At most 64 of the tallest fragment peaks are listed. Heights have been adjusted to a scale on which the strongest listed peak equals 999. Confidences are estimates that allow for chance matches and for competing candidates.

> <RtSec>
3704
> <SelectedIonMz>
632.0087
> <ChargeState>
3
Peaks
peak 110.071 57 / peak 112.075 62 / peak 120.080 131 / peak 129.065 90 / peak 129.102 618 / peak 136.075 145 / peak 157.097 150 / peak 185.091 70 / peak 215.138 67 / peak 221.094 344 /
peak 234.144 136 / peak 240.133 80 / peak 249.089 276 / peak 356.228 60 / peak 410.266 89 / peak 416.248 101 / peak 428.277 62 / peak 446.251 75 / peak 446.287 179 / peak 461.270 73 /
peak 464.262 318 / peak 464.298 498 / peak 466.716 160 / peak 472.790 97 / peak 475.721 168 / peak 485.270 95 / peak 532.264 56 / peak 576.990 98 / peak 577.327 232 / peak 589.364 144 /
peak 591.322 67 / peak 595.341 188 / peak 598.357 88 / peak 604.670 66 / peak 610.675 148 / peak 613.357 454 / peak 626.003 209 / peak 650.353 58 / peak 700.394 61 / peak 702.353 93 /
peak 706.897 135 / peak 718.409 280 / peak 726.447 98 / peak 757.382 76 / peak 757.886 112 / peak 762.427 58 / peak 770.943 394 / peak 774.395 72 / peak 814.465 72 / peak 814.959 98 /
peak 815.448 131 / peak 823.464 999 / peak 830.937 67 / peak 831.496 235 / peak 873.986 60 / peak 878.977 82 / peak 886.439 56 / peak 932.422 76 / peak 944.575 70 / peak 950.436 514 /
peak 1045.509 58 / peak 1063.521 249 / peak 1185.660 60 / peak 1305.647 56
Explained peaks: y2 +KS = 234.144 | y4 +NL = 461.270 | y5 +K = 589.364 | y6 +E = 718.409 | y7 +I = 831.496 | y7^2 = 416.248 | y8 +I = 944.575 | y8^2 = 472.790 | y14^2 = 823.464 | y15^2 +T = 873.986 | b2 +M(+15.99)T = 249.089 | b8 = 950.436 | b8^2 = 475.721 | b9 +I = 1063.521 | b9^2 = 532.264 | b11 +IE = 1305.647 | b13^2 +KN = 774.395 | b14^2 +L = 830.937 | y6-18 = 700.394 | y7-17 = 814.465 | b2-64 = 185.091 | b8-64 = 886.439 | b8-18 = 932.422 | b8-18^2 = 466.716 | b9-18 = 1045.509 | a2 = 221.094 | prec-64^3 = 610.675 | prec-18^3 = 626.003 | int KNL = 356.228 | int IEKN = 485.270 | int PTRFAE = 702.353 | imm(F) = 120.080
Best hit: M(+15.99)TPTRFAEIIEKNLKS - 0.99
Theoretical neutral mass: 1893.0030 Da | Precursor mass error: +0.7 ppm | Intensity explained: 51% | Cleavages seen: 9 of 15 | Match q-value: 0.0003 | Taxon: Homo sapiens | Precursor neutral mass: 1893.004 Da

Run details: Sample species: Homo sapiens. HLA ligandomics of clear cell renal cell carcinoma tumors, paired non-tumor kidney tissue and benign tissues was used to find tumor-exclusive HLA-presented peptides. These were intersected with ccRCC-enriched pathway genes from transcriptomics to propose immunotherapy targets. Sample conditions: material: tumor tissue; clinical group: clear cell renal cell carcinoma; extract: HLA class II peptides (Tü39 and L243 immunoprecipitation). The workflow contained no protease digestion step. Which instrument and fragmentation? LTQ Orbitrap and HCD.